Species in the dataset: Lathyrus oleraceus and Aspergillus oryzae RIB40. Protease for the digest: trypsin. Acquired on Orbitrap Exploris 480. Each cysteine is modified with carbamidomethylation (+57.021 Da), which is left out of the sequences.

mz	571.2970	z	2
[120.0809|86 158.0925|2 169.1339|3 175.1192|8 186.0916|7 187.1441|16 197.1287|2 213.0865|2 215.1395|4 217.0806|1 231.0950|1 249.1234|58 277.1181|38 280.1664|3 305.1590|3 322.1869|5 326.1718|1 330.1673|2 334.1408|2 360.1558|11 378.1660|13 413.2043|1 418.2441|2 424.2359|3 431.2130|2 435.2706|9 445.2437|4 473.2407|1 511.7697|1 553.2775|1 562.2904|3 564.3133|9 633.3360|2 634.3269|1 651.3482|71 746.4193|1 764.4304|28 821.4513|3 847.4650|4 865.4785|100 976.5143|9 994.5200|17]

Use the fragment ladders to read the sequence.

The 2+ precursor ion, m/z 571.2970, has neutral mass 1140.579 Da.

y series, C-terminal end first, starting from the mass of water plus a proton (19.018):
y1 175.1192: +156.1014 = R
y2 322.1869: +147.0677 = F
y3 435.2706: +113.0837 = L/I
y4 564.3133: +129.0427 = E
y5 651.3482: +87.0349 = S
y6 764.4304: +113.0822 = L/I
y7 865.4785: +101.0481 = T
y8 994.5200: +129.0415 = E
Interval from the last y ion to the full peptide (MH+): 147.07 = F

b ions, from the N-terminus, starting at a proton (1.007):
b2 277.1181: +276.1108 = possibly E + F
b3 378.1660: +101.0479 = T

The spectrum is assigned to FETISEIFR, calculated mass 1140.582 Da. These steps cannot tell L from I.

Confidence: 99%
Peak labels:
ion	m/z
y7	865.4785
F immonium	120.0809
y5	651.3482
a2	249.1234
b2	277.1181
y6	764.4304
y8	994.5200
internal TI-CO	187.1441
b3	378.1660
b3-H2O	360.1558
y8-H2O	976.5143
y4	564.3133
y3	435.2706
y1	175.1192
y2	322.1869
internal TI	215.1395
y7-H2O	847.4650
y2-NH3	305.1590
y7-H2O 2+	424.2359
parent-H2O 2+	562.2904
internal ISE	330.1673
internal TI-H2O	197.1287
y3-NH3	418.2441
y5-H2O	633.3360
internal ETIS	431.2130
y1-NH3	158.0925
internal SE	217.0806
b4-H2O	473.2407
y6-H2O	746.4193